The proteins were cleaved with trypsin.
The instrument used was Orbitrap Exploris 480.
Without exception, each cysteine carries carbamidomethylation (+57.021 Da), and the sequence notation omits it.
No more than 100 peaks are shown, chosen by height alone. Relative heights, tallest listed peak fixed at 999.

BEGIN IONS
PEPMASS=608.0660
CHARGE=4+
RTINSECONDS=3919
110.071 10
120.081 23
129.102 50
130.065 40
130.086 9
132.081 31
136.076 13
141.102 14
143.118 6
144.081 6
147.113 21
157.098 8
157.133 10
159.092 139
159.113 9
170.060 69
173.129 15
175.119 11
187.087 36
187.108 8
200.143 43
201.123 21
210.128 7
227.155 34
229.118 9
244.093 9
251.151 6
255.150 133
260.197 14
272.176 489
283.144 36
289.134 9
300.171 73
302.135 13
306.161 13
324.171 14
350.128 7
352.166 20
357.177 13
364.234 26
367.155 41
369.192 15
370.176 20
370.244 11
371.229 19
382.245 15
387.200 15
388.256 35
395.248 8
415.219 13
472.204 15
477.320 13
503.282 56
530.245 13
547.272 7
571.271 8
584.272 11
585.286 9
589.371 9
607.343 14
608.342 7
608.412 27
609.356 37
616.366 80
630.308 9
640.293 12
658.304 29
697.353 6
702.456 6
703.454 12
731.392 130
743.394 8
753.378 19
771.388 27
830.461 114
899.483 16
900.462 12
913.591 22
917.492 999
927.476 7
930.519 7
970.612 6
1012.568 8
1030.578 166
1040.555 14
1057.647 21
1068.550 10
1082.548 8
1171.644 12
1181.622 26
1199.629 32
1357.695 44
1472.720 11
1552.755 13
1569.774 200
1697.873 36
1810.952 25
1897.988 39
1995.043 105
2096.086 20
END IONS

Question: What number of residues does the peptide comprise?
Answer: Length: 19 residues.

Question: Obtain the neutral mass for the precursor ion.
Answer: 2428.235 Da, which is the difference m/z − 1.00728 multiplied by 4.

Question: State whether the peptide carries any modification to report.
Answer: Nope.

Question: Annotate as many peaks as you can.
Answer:
y1 175.119
y9(3+) 415.219
y10 1357.695
y11 1472.720
y12 1569.774
y13 1697.873
y14 1810.952
y15 1897.988
y16 1995.043
y17 2096.086
y8-17 1040.555
y12-17 1552.755
b10-17(2+) 585.286
a2 306.161
int. NLE 357.177
Imm-F 120.081
Imm-W 159.092

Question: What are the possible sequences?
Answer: WFTPSLKPDNWNLEEQLRR
Estimated confidence: 99%
Probably co-isolated: WISVDIDQLK (2+, m/z 608.83): y1 147.113, y2 260.197, b2 300.171, b3 387.200, y3 388.256, y4 503.282, y5 616.366, y6 731.392, y7 830.461, y8 917.492, y9 1030.578